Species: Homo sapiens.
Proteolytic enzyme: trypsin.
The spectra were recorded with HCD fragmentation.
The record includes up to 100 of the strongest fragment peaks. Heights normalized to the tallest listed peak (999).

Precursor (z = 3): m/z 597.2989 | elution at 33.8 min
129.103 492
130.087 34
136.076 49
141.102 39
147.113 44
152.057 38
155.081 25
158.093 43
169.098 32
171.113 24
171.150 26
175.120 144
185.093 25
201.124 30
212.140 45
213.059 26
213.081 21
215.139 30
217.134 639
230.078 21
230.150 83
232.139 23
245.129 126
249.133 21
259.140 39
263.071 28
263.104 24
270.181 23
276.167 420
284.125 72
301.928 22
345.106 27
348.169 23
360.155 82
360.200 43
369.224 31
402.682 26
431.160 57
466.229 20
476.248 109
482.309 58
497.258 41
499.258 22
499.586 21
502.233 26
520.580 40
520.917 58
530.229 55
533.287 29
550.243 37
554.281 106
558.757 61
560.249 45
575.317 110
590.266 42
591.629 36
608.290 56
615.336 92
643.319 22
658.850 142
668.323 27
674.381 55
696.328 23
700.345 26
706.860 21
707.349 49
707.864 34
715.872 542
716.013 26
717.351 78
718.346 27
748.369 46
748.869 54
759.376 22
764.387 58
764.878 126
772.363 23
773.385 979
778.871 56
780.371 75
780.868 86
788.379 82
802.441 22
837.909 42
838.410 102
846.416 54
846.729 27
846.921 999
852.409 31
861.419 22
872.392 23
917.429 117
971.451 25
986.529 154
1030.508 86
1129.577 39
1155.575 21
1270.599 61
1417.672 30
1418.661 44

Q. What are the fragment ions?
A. 175.120 -> y1 +R, 276.167 -> y2 +T, 476.248 -> y4 +AE, 575.317 -> y5 +V, 674.381 -> y6 +V, 802.441 -> y7 +Q, 986.529 -> y9 +PS, 615.336 -> y11^2 +SR, 658.850 -> y12^2 +S, 715.872 -> y13^2 +N, 773.385 -> y14^2 +D, 846.921 -> y15^2 +F, 245.129 -> b2 +PF, 360.155 -> b3 +D, 402.682 -> b7^2, 558.757 -> b10^2 +PSQ, 608.290 -> b11^2 +V, 158.093 -> y1-NH3, 259.140 -> y2-NH3, 706.860 -> y13-H2O^2, 764.387 -> y14-H2O^2, 764.878 -> y14-NH3^2, 837.909 -> y15-H2O^2, 838.410 -> y15-NH3^2, 550.243 -> b10-NH3^2, 748.869 -> b14-H2O^2, 217.134 -> a2, 591.629 -> precursor-NH3^3, 171.113 -> int VA, 185.093 -> int PS, 230.078 -> int DN, 263.104 -> int FD, 270.181 -> int VVA

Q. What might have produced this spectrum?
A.
#1 PFDNSSRPSQVVAETR 0.99

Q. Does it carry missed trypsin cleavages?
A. It has none.

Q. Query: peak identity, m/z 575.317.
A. The peak at m/z 575.317 comes from y5, that is, the last 5 residues (VAETR), charge 1+.